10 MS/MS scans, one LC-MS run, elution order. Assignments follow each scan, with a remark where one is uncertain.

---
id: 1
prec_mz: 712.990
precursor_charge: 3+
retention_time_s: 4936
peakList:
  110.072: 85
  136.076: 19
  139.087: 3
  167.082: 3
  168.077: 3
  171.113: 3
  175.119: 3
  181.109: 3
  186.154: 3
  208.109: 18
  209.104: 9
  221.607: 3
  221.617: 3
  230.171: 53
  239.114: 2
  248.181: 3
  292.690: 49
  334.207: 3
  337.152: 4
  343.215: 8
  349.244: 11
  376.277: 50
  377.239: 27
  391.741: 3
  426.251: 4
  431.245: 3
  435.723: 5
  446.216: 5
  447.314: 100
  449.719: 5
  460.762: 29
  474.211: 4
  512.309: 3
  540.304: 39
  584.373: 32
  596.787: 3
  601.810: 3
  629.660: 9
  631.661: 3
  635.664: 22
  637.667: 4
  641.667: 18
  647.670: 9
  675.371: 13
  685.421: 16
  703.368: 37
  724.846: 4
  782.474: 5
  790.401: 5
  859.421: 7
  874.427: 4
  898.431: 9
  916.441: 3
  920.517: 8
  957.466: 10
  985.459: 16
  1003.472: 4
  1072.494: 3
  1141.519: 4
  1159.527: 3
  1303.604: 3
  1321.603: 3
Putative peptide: [+229.1629]-FYYSSGSS[+79.9663]S[+79.9663]PTHAK[+229.1629], low, 40%; [+229.1629]-FYYSS[+79.9663]GSSS[+79.9663]PTHAK[+229.1629], very low, 30%; [+229.1629]-FYYSSGS[+79.9663]SS[+79.9663]PTHAK[+229.1629], very low, 20%
These differ only in where the modification sits.
Fragment annotation (top candidate): 110.072: immonium H, 136.076: immonium Y, 181.109: int HA-CO, 209.104: int HA, 230.171: intact tag, 239.114: int TH, 292.690: y3++, 334.207: y4-H2O++, 343.215: y4++, 349.244: a1, 376.277: y1, 377.239: b1, 391.741: y5++, 426.251: y6-H3PO4++, 447.314: y2, 512.309: a2, 540.304: b2, 584.373: y3, 675.371: a3, 685.421: y4, 703.368: b3, 782.474: y5, 790.401: b4, 859.421: b5-H2O, 916.441: b6-H2O, 1003.472: b7-H2O

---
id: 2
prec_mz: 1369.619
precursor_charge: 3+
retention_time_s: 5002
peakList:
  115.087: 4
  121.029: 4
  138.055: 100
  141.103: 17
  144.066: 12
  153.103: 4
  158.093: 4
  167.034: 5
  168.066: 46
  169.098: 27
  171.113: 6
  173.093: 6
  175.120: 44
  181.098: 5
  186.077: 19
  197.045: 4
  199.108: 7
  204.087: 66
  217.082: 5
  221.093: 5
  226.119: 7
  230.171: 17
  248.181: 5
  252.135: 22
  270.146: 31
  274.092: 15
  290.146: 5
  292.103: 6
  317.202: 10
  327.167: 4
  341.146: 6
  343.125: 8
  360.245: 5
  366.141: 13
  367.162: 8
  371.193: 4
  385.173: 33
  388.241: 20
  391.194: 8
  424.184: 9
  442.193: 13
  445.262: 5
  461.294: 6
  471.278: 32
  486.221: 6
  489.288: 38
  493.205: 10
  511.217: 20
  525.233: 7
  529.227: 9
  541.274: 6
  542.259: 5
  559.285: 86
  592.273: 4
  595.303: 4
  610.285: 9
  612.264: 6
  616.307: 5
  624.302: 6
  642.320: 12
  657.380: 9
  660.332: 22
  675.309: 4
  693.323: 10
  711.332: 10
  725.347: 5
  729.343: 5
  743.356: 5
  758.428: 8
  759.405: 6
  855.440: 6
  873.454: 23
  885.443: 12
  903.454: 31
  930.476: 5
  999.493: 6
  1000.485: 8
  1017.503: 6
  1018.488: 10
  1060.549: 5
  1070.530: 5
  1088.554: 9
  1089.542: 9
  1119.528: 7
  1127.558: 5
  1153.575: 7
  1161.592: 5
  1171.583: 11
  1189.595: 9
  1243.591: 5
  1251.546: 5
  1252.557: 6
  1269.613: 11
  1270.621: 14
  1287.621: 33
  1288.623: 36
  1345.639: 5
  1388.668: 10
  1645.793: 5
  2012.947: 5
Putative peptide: [+229.1629]-SATPATDGSATPATDGS[+79.9663]VT[+79.9663]PATDGSITPATDGSVTPATDR, very low, 35%; [+229.1629]-SATPATDGSATPAT[+79.9663]DGSVT[+79.9663]PATDGSITPATDGSVTPATDR, very low, 25%; [+229.1629]-SATPATDGSATPAT[+79.9663]DGS[+79.9663]VTPATDGSITPATDGSVTPATDR, very low, 10%; [+229.1629]-SATPATDGSATPATDGSVT[+79.9663]PAT[+79.9663]DGSITPATDGSVTPATDR, very low, 5%
These differ only in where the modification sits.
Fragment annotation (top candidate): 141.103: int PA-CO, 158.093: y1-NH3, 169.098: int PA, 171.113: int TP-CO, 173.093: int AT, 175.120: y1, 181.098: int TP-H2O, 199.108: int TP, 217.082: int TD, 230.171: intact tag, 252.135: int ATP-H2O, 270.146: int ATP, 290.146: y2, 317.202: b1, 360.245: a2, 371.193: int TPAT, 385.173: int PATD, 388.241: b2, 391.194: y3, 442.193: int PATDG, 461.294: a3, 471.278: b3-H2O, 489.288: b3, 529.227: int PATDGS, 541.274: y5-H2O, 542.259: y5-NH3, 559.285: y5, 642.320: y6-H2O, 657.380: b5, 660.332: y6, 758.428: b6, 759.405: y7, 855.440: b7-H2O, 873.454: b7, 885.443: y9-H2O, 903.454: y9, 930.476: b8, 999.493: b9-H2O, 1017.503: b9, 1018.488: y10, 1060.549: a10, 1070.530: b10-H2O, 1088.554: b10, 1119.528: y11, 1161.592: a11, 1171.583: b11-H2O, 1189.595: b11, 1269.613: y13-H2O, 1270.621: y13-H2O isotope, 1287.621: y13, 1288.623: y13 isotope, 1388.668: y14, 1645.793: y17, 2012.947: y21-NH3

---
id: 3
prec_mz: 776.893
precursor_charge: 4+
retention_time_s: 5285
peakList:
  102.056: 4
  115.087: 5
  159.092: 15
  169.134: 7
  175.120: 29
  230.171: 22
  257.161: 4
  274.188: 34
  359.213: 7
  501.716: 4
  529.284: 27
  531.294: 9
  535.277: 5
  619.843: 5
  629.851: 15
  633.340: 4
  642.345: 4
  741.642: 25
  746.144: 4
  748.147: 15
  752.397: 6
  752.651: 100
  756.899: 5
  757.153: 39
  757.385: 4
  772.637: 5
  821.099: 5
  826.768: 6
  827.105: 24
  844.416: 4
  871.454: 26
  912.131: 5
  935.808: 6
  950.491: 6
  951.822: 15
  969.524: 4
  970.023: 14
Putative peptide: [+229.1629]-ETS[+79.9663]PTRGEPVPAWEGK[+229.1629]SPEQEVR, moderate, 65%; [+229.1629]-ET[+79.9663]SPTRGEPVPAWEGK[+229.1629]SPEQEVR, very low, 20%
These differ only in where the modification sits.
Fragment annotation (top candidate): 102.056: immonium E, 159.092: immonium W, 175.120: y1, 230.171: intact tag, 257.161: y2-NH3, 274.188: y2, 359.213: b1, 529.284: b3-H3PO4, 531.294: y4, 535.277: b8-H3PO4++, 629.851: y9++, 633.340: b10-H3PO4++, 752.397: precursor-H3PO4++++, 757.385: y6, 772.637: precursor-NH3++++, 826.768: y20+++, 844.416: y7, 871.454: y13++, 969.524: y15++

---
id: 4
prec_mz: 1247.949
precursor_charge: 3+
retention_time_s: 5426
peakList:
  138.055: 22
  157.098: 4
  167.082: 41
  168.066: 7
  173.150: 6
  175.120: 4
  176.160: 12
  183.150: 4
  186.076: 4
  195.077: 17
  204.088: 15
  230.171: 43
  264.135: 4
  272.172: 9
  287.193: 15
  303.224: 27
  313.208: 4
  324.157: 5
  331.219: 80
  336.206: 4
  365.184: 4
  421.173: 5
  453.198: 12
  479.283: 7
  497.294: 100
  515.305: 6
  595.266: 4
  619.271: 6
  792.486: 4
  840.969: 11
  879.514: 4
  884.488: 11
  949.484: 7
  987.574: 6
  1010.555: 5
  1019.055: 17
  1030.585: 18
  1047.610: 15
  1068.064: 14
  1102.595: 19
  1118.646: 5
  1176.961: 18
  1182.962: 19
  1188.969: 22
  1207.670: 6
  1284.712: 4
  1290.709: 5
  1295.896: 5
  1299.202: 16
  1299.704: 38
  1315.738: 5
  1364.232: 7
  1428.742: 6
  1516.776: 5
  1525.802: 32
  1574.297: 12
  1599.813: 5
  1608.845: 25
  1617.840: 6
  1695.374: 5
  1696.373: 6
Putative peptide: [+229.1629]-TPS[+79.9663]PPEEPSPLPS[+79.9663]PTASPNHTLAPASPAPVRPR, low, 60%; [+229.1629]-TPS[+79.9663]PPEEPS[+79.9663]PLPSPTASPNHTLAPASPAPVRPR, very low, 30%
These differ only in where the modification sits.
Fragment annotation (top candidate): 175.120: y1, 230.171: intact tag, 272.172: y2, 303.224: a1, 324.157: int PPE, 331.219: b1, 453.198: int PPEE, 497.294: b3-H3PO4, 515.305: y10-H2O++, 595.266: b3, 792.486: y7, 840.969: y16++, 879.514: y8, 884.488: y17++, 949.484: b7-H3PO4, 1019.055: y20++, 1030.585: y10-NH3, 1047.610: y10, 1118.646: y11, 1299.202: y26-H3PO4++, 1299.704: y26-H3PO4++ isotope, 1574.297: y30++

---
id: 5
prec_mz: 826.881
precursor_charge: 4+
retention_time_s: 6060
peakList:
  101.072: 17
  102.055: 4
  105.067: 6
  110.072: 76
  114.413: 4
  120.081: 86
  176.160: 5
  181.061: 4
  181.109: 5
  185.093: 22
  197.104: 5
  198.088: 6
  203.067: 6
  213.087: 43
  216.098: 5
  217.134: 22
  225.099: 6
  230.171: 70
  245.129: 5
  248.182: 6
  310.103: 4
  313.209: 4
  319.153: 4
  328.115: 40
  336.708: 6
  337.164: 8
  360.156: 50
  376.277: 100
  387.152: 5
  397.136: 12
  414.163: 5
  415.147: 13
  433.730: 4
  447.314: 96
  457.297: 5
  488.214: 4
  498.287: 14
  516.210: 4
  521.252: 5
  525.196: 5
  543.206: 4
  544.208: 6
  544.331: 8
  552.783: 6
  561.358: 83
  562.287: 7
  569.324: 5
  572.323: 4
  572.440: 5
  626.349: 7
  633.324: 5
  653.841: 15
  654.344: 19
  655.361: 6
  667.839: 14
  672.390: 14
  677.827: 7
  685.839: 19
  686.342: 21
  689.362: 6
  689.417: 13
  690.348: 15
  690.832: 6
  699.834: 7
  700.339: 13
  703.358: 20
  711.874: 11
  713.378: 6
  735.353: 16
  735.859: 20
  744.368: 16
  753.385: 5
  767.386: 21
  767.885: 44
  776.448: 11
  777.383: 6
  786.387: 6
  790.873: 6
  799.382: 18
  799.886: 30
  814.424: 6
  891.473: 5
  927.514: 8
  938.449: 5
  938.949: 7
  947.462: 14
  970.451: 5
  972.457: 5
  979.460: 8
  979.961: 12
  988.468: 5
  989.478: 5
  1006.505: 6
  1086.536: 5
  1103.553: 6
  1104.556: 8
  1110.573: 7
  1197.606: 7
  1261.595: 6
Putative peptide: [+229.1629]-M[+15.9949]GQAGST[+79.9663]ISNSHAQPFDFPDDSQNAK[+229.1629], low, 50%; [+229.1629]-M[+15.9949]GQAGSTIS[+79.9663]NSHAQPFDFPDDSQNAK[+229.1629], very low, 20%; [+229.1629]-M[+15.9949]GQAGS[+79.9663]TISNSHAQPFDFPDDSQNAK[+229.1629], very low, 15%; [+229.1629]-M[+15.9949]GQAGSTISNS[+79.9663]HAQPFDFPDDSQNAK[+229.1629], very low, 10%
These differ only in where the modification sits.
Fragment annotation (top candidate): 101.072: immonium Q, 110.072: immonium H, 120.081: immonium F, 185.093: int PD-CO, 197.104: int SH-CO, 198.088: int SQ-H2O, 203.067: int DS, 213.087: int PD, 216.098: int SQ, 217.134: int PF-CO, 225.099: int SH, 230.171: intact tag, 245.129: int PF, 328.115: int PDD, 337.164: int HAQ, 360.156: int PFD, 376.277: y1, 415.147: int PDDS, 447.314: y2, 488.214: int QPFD, 498.287: b3-CH4SO, 543.206: int PDDSQ, 544.331: y3-NH3, 561.358: y3, 562.287: b3, 569.324: b4-CH4SO, 626.349: b5-CH4SO, 633.324: b4, 672.390: y4-NH3, 689.417: y4, 690.348: b5, 699.834: b12-H3PO4++, 713.378: b6-CH4SO, 735.353: b13-H3PO4++, 735.859: b13-H3PO4++ isotope, 776.448: y5, 777.383: b6, 799.382: b14-H3PO4++, 799.886: b14-H3PO4++ isotope, 891.473: y6, 989.478: y7-NH3, 1006.505: y7, 1086.536: y8-NH3, 1103.553: y8, 1104.556: y8 isotope

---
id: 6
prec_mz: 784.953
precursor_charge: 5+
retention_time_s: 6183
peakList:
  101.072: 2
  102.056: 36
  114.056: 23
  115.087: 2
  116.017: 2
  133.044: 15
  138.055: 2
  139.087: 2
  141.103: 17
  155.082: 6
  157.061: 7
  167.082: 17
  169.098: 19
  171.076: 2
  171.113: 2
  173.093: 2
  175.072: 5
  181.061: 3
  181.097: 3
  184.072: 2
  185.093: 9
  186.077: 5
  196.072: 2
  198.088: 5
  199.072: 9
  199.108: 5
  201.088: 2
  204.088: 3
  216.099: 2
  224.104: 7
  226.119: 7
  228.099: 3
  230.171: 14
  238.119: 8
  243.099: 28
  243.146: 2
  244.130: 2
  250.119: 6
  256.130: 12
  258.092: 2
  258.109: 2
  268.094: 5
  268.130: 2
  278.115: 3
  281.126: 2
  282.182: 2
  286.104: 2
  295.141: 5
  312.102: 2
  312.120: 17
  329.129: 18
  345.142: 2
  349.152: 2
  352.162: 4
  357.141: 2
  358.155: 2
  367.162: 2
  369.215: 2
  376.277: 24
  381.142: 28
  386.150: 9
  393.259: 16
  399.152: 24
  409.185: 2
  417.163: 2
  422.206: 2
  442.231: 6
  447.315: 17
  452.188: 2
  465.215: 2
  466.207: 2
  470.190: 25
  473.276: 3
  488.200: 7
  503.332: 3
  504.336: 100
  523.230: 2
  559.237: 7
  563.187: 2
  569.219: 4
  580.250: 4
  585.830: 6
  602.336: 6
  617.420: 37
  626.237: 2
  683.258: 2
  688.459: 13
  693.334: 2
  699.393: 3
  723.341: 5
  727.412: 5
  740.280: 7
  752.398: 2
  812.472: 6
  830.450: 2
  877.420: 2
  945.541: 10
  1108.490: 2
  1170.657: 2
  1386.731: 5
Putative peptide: [+42.0106]-AESSAATQS[+79.9663]PSVSSSSSGAEPSALGGGGGS[+79.9663]PGAC[+57.0215]PALGAK[+229.1629], very low, 25%; [+42.0106]-AESSAATQS[+79.9663]PSVS[+79.9663]SSSSGAEPSALGGGGGSPGAC[+57.0215]PALGAK[+229.1629], very low, 5%; [+42.0106]-AESSAATQS[+79.9663]PS[+79.9663]VSSSSSGAEPSALGGGGGSPGAC[+57.0215]PALGAK[+229.1629], very low, 5%; [+42.0106]-AESSAATQS[+79.9663]PSVSS[+79.9663]SSSGAEPSALGGGGGSPGAC[+57.0215]PALGAK[+229.1629], very low, 5%
These differ only in where the modification sits.
Fragment annotation (top candidate): 101.072: immonium Q, 102.056: immonium E, 114.056: b1, 133.044: immonium C(cam), 141.103: int PA-CO, 155.082: int PG, 157.061: int SS-H2O, 167.082: int PS-H2O, 169.098: int PA, 171.113: int LG, 173.093: int AT, 175.072: int SS, 185.093: int PS, 198.088: int SGA-H2O, 201.088: int AE, 216.099: int SGA, 226.119: int PGA, 230.171: intact tag, 238.119: int PSA-H2O, 243.099: b2, 244.130: int AAT, 256.130: int PSA, 258.092: int C[+57.0215]P, 258.109: int GAE, 282.182: int PAL, 312.120: b3-H2O, 329.129: int AC[+57.0215]P, 345.142: int SGAE, 369.215: int PSAL, 376.277: y1, 386.150: int PGAC[+57.0215], 393.259: y6++, 399.152: b4-H2O, 417.163: b4, 447.315: y2, 470.190: b5-H2O, 473.276: y7++, 488.200: b5, 504.336: y3, 559.237: b6, 585.830: y10++, 617.420: y4, 688.459: y5, 945.541: y7, 1170.657: y10

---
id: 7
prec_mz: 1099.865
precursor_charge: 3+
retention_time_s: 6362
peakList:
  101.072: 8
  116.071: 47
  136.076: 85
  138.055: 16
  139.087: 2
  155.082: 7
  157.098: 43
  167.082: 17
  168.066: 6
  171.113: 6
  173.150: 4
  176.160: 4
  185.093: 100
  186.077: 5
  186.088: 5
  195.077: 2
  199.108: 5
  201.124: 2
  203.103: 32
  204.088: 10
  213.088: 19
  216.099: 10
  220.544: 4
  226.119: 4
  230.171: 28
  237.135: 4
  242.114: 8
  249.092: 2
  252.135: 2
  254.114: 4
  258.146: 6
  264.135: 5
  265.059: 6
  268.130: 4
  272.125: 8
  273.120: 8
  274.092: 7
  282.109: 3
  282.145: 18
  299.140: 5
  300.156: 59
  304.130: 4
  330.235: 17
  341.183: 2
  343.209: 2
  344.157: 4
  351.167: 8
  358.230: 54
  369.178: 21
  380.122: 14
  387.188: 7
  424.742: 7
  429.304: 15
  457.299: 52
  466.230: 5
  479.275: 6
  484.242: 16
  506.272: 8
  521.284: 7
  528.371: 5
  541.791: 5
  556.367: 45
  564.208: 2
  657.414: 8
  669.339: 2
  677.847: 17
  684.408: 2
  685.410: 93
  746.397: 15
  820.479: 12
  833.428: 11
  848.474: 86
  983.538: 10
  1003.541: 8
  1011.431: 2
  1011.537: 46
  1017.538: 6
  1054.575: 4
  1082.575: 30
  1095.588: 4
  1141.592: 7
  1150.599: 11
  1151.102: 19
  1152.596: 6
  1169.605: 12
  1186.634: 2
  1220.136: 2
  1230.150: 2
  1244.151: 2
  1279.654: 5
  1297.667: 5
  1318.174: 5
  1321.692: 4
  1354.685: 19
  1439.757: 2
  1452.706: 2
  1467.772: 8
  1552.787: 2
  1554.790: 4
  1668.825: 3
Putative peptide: [+229.1629]-QVVEYYASQGISPGAPRPST[+79.9663]PAM[+15.9949]TPSPSP, low, 50%; [+229.1629]-QVVEYYASQGISPGAPRPS[+79.9663]TPAM[+15.9949]TPSPSP, very low, 20%; [+229.1629]-QVVEYYASQGIS[+79.9663]PGAPRPSTPAM[+15.9949]TPSPSP, very low, 15%; [+229.1629]-QVVEYYASQGISPGAPRPSTPAM[+15.9949]T[+79.9663]PSPSP, very low, 5%
These differ only in where the modification sits.
Fragment annotation (top candidate): 101.072: immonium Q, 116.071: y1, 136.076: immonium Y, 155.082: int PG, 171.113: int GI, 185.093: y2-H2O, 186.088: int QG, 199.108: int TP, 201.124: int IS, 203.103: y2, 216.099: int SQ, 226.119: int PGA, 230.171: intact tag, 242.114: int SPG, 249.092: int M[+15.9949]T, 254.114: int SPS-H2O, 258.146: int GIS, 272.125: int SPS, 273.120: int SQG, 282.145: y3-H2O, 300.156: y3, 330.235: a1, 344.157: int ASQG, 358.230: b1, 369.178: y4-H2O, 387.188: y4, 429.304: a2, 457.299: b2, 466.230: y5-H2O, 479.275: int PGAPR, 484.242: y5, 528.371: a3, 556.367: b3, 657.414: a4, 685.410: b4, 820.479: a5, 848.474: b5, 983.538: a6, 1011.537: b6, 1054.575: a7, 1082.575: b7, 1150.599: b20-H3PO4++, 1151.102: b20-H3PO4++ isotope, 1169.605: b8, 1279.654: b9-H2O, 1297.667: b9, 1354.685: b10, 1467.772: b11

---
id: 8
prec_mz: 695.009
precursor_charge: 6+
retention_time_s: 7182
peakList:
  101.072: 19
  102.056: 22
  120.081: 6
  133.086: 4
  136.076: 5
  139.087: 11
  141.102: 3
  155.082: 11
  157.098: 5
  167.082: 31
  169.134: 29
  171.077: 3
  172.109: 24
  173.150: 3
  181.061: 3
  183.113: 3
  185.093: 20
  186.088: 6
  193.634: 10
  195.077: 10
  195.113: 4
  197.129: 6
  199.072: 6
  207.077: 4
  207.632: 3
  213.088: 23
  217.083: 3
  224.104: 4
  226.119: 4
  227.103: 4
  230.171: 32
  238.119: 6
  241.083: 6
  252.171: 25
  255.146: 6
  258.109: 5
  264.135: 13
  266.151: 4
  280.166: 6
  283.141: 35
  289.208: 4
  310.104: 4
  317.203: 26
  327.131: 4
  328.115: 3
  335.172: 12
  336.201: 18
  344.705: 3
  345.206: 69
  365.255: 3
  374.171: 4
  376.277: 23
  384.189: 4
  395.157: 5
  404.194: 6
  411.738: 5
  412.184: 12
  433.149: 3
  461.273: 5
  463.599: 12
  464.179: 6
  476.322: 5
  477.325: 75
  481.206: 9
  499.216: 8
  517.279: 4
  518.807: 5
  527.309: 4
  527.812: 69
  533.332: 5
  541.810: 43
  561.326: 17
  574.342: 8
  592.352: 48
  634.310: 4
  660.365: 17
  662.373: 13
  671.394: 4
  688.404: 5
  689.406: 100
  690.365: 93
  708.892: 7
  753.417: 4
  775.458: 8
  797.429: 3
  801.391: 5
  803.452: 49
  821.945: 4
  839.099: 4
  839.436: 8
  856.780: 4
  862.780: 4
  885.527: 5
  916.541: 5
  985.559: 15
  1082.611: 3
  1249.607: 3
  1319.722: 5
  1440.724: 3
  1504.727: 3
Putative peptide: [+229.1629]-SPFEIIS[+79.9663]PPAS[+79.9663]PPEM[+15.9949]TGQRVPSAPGQESPVPDTK[+229.1629], low, 45%; [+229.1629]-SPFEIIS[+79.9663]PPASPPEM[+15.9949]TGQRVPSAPGQES[+79.9663]PVPDTK[+229.1629], very low, 30%; [+229.1629]-SPFEIIS[+79.9663]PPASPPEM[+15.9949]TGQRVPS[+79.9663]APGQESPVPDTK[+229.1629], very low, 5%
These differ only in where the modification sits.
Fragment annotation (top candidate): 101.072: immonium Q, 102.056: immonium E, 120.081: immonium F, 155.082: int PG, 157.098: int PS-CO, 167.082: int PS-H2O, 169.134: int VP-CO, 185.093: int PS, 186.088: int GQ, 195.113: int PP, 197.129: int VP, 199.072: int ES-H2O, 213.088: int PD, 217.083: int ES, 226.119: int APG, 227.103: int PE, 230.171: intact tag, 258.109: int QE, 266.151: int PPA, 283.141: int PGQ, 289.208: a1, 317.203: b1, 336.201: y4-H2O++, 345.206: y4++, 374.171: int PFE, 376.277: y1, 412.184: int PGQE, 433.149: int S[+79.9663]PPA, 477.325: y2, 499.216: int PGQES, 533.332: a3, 561.326: b3, 574.342: y3-H2O, 592.352: y3, 662.373: a4, 671.394: y4-H2O, 689.406: y4, 690.365: b4, 775.458: a5, 803.452: b5, 885.527: y6, 916.541: b6, 985.559: b7-H3PO4, 1082.611: b8-H3PO4

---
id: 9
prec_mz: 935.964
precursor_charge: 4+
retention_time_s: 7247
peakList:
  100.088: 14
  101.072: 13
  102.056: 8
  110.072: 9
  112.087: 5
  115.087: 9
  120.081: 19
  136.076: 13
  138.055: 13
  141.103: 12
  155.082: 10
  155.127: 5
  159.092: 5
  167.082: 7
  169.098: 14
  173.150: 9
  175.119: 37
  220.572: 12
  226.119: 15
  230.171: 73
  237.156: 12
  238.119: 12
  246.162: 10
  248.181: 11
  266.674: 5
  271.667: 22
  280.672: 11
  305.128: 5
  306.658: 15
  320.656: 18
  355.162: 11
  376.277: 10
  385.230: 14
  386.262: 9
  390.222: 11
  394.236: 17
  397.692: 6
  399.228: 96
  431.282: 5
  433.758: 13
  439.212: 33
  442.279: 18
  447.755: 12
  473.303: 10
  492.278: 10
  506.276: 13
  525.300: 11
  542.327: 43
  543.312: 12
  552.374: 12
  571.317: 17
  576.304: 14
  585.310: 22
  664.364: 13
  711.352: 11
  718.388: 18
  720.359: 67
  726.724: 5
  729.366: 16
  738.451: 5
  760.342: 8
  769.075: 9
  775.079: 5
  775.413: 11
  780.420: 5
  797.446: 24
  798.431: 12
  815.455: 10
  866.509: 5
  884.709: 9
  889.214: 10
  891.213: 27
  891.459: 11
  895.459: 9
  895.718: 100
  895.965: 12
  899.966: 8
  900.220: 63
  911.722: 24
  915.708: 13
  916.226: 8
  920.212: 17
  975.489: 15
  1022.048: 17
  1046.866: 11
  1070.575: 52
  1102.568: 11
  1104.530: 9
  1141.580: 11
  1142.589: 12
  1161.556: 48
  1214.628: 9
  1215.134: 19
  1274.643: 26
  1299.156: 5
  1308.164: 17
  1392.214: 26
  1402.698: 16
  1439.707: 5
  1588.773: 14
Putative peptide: [+229.1629]-SRS[+79.9663]PGTPAGEGSGSPPK[+229.1629]WQIGEQEFEALM[+15.9949]R, low, 50%; [+229.1629]-SRSPGTPAGEGSGS[+79.9663]PPK[+229.1629]WQIGEQEFEALM[+15.9949]R, very low, 30%; [+229.1629]-SRSPGT[+79.9663]PAGEGSGSPPK[+229.1629]WQIGEQEFEALM[+15.9949]R, very low, 5%
These differ only in where the modification sits.
Fragment annotation (top candidate): 101.072: immonium Q, 102.056: immonium E, 112.087: immonium R-NH3, 120.081: immonium F, 159.092: immonium W, 175.119: y1, 226.119: int PAG, 230.171: intact tag, 237.156: b2++, 271.667: b3-H3PO4++, 305.128: y2-NH3, 320.656: b3++, 355.162: int PAGE, 397.692: b5++, 399.228: b6-H3PO4++, 439.212: b6-H2O++, 442.279: y4-CH4SO, 447.755: b7-H3PO4++, 473.303: b2, 506.276: y4, 542.327: b3-H3PO4, 552.374: int PPK[+229.1629], 571.317: y5-CH4SO, 576.304: b10-H3PO4++, 718.388: y6-CH4SO, 720.359: b14-H3PO4++, 738.451: int PPK[+229.1629]W, 760.342: b14-H2O++, 797.446: b6-H3PO4, 866.509: int PPK[+229.1629]WQ, 975.489: y8-CH4SO, 1070.575: y16-CH4SO++, 1102.568: y16++, 1104.530: y9-CH4SO, 1161.556: y10-CH4SO, 1274.643: y11-CH4SO, 1402.698: y12-CH4SO, 1439.707: b14-H3PO4, 1588.773: y13-CH4SO

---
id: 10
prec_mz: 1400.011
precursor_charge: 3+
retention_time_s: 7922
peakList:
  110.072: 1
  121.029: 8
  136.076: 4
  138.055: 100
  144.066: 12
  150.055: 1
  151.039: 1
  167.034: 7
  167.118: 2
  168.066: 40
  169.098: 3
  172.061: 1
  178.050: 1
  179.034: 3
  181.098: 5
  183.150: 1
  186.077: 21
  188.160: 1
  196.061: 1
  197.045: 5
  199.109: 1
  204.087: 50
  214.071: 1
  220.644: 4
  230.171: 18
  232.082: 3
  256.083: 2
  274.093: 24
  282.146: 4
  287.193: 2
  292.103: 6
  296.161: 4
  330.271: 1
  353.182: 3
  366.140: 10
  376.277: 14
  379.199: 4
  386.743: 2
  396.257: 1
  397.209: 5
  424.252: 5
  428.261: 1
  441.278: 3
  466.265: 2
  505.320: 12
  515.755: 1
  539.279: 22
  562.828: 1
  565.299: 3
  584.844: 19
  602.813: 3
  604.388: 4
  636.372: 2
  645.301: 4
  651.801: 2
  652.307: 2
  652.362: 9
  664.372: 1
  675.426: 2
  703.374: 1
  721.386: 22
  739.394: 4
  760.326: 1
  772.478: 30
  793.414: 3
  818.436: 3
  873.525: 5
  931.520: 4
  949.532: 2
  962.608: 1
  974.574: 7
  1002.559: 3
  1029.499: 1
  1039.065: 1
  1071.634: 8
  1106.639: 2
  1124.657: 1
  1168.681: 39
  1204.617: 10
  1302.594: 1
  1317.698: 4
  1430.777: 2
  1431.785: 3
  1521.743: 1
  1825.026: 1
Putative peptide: [+229.1629]-GHDLS[+79.9663]PLASDILTNTSGSM[+15.9949]DEGDDYLPPTTPAVEK[+229.1629], high, 90%; [+229.1629]-GHDLSPLAS[+79.9663]DILTNTSGSM[+15.9949]DEGDDYLPPTTPAVEK[+229.1629], very low, 5%
These differ only in where the modification sits.
Modifications: a TMT 6/10/11-plex tag on the N-terminus, phosphorylation on S5, oxidation on M19 and a TMT 6/10/11-plex tag on K35; Elemental formula: C171[13C]8H284N41[15N]2O68PS; Calculated monoisotopic mass: 4196.9754 Da; Order not fixed by the main ion series: S5-L7, A8-D10, I11-L26
Fragment annotation (top candidate): 110.072: immonium H, 136.076: immonium Y, 230.171: intact tag, 287.193: b1, 296.161: int PPT, 376.277: y1, 386.743: y5++, 396.257: a2, 397.209: int PPTT, 424.252: b2, 428.261: y6-H2O++, 466.265: b7-H3PO4++, 505.320: y2, 539.279: b3, 565.299: int PPTTPA, 584.844: y9++, 602.813: b10-H3PO4++, 604.388: y3, 651.801: b10++, 652.307: b10++ isotope, 652.362: b4, 675.426: y4, 721.386: b5-H3PO4, 772.478: y5, 818.436: b6-H3PO4, 873.525: y6, 931.520: b7-H3PO4, 974.574: y7, 1002.559: b8-H3PO4, 1029.499: b7, 1071.634: y8, 1168.681: y9, 1204.617: b10-H3PO4, 1302.594: b10, 1317.698: b11-H3PO4, 1430.777: b12-H3PO4

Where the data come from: The sample is from Mus musculus. The sample: method: TMT labelled, phosphopeptide enrichment, LC-MS/MS. Digest: trypsin. Peptides were fragmented with HCD.